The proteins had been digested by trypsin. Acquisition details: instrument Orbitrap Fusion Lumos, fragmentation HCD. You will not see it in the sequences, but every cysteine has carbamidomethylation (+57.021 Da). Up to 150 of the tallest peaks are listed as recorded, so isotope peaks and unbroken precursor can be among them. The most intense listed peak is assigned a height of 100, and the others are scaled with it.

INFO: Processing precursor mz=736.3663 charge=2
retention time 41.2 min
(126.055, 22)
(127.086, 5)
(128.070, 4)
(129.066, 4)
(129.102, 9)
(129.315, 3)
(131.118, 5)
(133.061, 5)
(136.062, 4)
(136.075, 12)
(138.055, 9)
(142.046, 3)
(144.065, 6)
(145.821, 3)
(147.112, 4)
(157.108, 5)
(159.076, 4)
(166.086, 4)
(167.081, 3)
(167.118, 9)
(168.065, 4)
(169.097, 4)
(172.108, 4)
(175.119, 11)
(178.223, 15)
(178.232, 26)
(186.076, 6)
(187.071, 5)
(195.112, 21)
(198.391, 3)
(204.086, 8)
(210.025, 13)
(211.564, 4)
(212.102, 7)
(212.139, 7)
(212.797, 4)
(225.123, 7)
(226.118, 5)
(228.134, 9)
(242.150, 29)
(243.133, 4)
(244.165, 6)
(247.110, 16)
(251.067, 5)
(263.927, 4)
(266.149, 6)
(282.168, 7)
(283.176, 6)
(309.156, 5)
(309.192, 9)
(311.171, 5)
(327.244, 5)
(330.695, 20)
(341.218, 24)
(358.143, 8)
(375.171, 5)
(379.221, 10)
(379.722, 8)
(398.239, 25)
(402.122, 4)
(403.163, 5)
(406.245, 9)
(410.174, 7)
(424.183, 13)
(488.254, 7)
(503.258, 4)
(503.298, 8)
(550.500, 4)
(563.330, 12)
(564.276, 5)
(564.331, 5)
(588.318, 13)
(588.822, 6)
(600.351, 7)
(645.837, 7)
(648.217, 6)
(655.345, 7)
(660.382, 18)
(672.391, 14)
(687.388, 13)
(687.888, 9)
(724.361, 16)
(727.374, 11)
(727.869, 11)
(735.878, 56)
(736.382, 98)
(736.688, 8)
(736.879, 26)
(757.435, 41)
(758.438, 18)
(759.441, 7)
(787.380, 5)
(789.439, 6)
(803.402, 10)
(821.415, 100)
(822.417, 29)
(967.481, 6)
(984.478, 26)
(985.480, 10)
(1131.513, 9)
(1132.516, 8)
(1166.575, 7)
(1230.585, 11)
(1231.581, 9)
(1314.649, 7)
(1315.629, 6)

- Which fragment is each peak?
  821.42,y9
822.42,y9 iso1
242.15,b2
984.48,y10
398.24,y4
341.22,b3
724.36,y8
424.18,int PPGGN[+0.9840]
136.08,Y immonium
1230.59,y12
985.48,y10 iso1
1131.51,b11
1231.58,y12 iso1
129.10,y1-H2O
1132.52,b11 iso1
1166.58,y12-CH4SO
225.12,b2-NH3
212.10,int PGG
488.25,b4
410.17,int VM[+15.9949]Y
244.17,y2
375.17,int QVM[+15.9949]
309.16,int PPGG
147.11,y1

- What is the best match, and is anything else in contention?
  IQVM[+15.9949]YPPGGN[+0.9840]GPPK, 95%

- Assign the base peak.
  Peak at m/z 821.415, assigned y9: the last 9 residues (PPGGNGPPK), charge 1+.